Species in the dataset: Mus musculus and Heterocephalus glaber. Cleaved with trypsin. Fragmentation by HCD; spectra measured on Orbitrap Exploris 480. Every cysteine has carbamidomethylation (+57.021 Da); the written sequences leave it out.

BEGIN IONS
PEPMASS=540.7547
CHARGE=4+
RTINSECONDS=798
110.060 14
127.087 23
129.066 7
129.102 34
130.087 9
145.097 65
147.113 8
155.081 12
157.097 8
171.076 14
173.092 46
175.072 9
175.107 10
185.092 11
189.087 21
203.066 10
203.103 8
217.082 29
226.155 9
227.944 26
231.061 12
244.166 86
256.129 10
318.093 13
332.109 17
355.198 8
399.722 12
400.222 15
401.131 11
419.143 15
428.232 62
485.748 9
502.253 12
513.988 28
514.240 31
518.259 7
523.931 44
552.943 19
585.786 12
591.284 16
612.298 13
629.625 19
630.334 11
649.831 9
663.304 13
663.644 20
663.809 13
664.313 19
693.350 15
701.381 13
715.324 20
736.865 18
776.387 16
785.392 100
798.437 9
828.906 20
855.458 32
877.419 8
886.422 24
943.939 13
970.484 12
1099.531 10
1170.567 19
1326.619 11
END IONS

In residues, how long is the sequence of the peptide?
21 residues.

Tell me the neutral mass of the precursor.
2158.990 Da, calculated as (m/z − 1.00728) × 4.

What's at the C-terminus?
K = lysine.

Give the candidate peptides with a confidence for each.
ATTDN[+0.9840]SPSSKAEDGPAKEEPK
Confidence: very high, 98%
Other possibilities: nothing close

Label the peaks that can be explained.
785.392 [y15(2+)]; 244.166 [y2]; 145.097 [a2]; 428.232 [y8(2+)]; 173.092 [b2]; 523.931 [y15(3+)]; 129.102 [y1-H2O]; 855.458 [y8]; 217.082 [int(TD)]; 886.422 [y17(2+)]; 189.087 [int(TD-CO)]; 663.644 [y19(3+) iso1]; 828.906 [y16(2+)]; 629.625 [y18(3+)]; 1170.567 [y11]; 552.943 [y16(3+)]; 736.865 [y14(2+)]; 332.109 [int(TDN[+0.9840])]; 591.284 [y17(3+)]; 776.387 [y15-H2O(2+)]; 693.350 [y13(2+)]; 419.143 [int(TDN[+0.9840]S)]; 400.222 [int(PSSK)]; 701.381 [y6]; 943.939 [y18(2+)]; 318.093 [int(DN[+0.9840]S)]; 663.304 [y19(3+)]; 231.061 [int(DN[+0.9840])]; 585.786 [y11(2+)]; 399.722 [y7(2+)]; 502.253 [y4]; 155.081 [b2-H2O]; 970.484 [y9]; 185.092 [int(SP)]; 175.107 [int(TT-CO)]; 203.066 [int(N[+0.9840]S)]; 256.129 [b3-H2O]; 1099.531 [y10]; 649.831 [y12(2+)]; 798.437 [y7]; 130.087 [y1-NH3]; 485.748 [y9(2+)]; 226.155 [y2-H2O]; 175.072 [int(SS)]; 203.103 [int(TT)]; 157.097 [int(SP-CO)]; 355.198 [y3-H2O]; 877.419 [y17-H2O(2+)]; 147.113 [y1]

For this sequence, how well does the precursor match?
By calculation the m/z is 540.7539, which means an error of +1.4 ppm.

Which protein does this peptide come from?
Neuromodulin (Gap43, P06837, Mus musculus), residues 137 to 157.